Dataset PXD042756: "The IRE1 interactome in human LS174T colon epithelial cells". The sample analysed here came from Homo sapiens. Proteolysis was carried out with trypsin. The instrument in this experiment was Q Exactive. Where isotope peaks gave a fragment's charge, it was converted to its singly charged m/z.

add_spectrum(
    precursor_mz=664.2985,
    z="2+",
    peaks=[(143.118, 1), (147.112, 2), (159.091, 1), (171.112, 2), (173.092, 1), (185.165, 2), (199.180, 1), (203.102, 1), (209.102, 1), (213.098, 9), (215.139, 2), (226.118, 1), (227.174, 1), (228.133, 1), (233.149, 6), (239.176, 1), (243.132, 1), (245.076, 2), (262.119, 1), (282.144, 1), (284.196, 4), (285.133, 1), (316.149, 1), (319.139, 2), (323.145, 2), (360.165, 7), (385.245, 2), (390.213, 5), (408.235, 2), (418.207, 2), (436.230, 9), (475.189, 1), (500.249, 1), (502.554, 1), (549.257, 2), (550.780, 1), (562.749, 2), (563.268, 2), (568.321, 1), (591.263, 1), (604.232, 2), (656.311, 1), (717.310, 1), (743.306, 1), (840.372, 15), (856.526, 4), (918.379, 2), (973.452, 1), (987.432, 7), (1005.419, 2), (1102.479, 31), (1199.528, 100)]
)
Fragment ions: 213.098 [y2], 360.165 [y3], 475.189 [y4], 604.232 [y5], 717.310 [y6], 918.379 [y8], 1005.419 [y9], 1102.479 [y10], 1199.528 [y11], 226.118 [b3], 987.432 [y9-H2O], 591.263 [y11-H2O^2], 215.139 [int IE-CO], 228.133 [int NI], 243.132 [int IE], 245.076 [int ED], 282.144 [int PPS], 285.133 [int FH]
Match: GAPPSSNIEDFHG (almost certain)
PTMs: none
Chemical formula: C57H82N16O21
Monoisotopic mass: 1326.5840 Da
Precursor mass error: -1.2 ppm
Matched intensity: 67%
Backbone bonds with an ion: 9 of 12
From protein: Matrin-3 (MATR3, P43243)
Position in protein: 271-283
Organism: Homo sapiens
Cleavage: one end was not made by the enzyme
Stretches of unproven order: G1-A2, S6-N7, H12-G13